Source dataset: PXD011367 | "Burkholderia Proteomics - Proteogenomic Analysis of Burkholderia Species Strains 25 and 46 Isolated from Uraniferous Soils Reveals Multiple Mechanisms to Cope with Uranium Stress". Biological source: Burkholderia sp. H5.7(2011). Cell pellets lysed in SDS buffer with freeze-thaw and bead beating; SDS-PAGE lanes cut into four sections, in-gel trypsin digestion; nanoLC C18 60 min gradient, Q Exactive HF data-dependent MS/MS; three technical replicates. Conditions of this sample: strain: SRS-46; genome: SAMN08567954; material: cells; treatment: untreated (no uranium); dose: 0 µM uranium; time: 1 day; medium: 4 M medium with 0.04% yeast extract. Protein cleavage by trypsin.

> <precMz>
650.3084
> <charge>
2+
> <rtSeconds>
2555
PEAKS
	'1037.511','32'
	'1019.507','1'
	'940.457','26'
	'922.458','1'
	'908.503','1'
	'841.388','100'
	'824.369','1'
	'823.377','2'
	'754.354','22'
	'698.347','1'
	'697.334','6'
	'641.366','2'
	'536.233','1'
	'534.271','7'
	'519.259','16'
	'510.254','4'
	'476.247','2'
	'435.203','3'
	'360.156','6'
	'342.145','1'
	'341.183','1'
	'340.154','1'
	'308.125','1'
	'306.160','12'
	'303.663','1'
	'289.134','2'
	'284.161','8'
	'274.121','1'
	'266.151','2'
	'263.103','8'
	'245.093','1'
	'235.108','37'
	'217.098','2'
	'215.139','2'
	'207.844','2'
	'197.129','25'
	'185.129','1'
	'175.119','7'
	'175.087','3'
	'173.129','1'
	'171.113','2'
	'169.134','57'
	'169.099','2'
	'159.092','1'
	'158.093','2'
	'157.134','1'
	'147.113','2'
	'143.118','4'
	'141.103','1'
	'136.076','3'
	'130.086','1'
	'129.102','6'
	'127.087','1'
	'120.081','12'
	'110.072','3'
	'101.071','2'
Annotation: 175.119 y1; 306.160 y2; 435.203 y3; 534.271 y4; 697.334 y5; 754.354 y6; 841.388 y7; 940.457 y8; 1037.511 y9; 519.259 y9(2+); 263.103 b2; 360.156 b3; 158.093 y1-NH3; 289.134 y2-NH3; 823.377 y7-H2O; 824.369 y7-NH3; 1019.507 y9-H2O; 510.254 y9-H2O(2+); 245.093 b2-H2O; 342.145 b3-H2O; 235.108 a2; 169.134 PV-CO internal; 197.129 PV internal; 266.151 PVS-H2O internal; 284.161 PVS internal; 308.125 SGY internal; 341.183 PVSG internal; 120.081 imm. F; 136.076 imm. Y
Peptide: DFPVSGYVEMR, 99%
PTMs: none | Calculated monoisotopic mass: 1298.5965 Da | Error: +4.4 ppm | Explained intensity: 89% | Cleavages seen: 9 of 10 | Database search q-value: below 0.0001 | Residues whose order the peaks leave open: D1-F2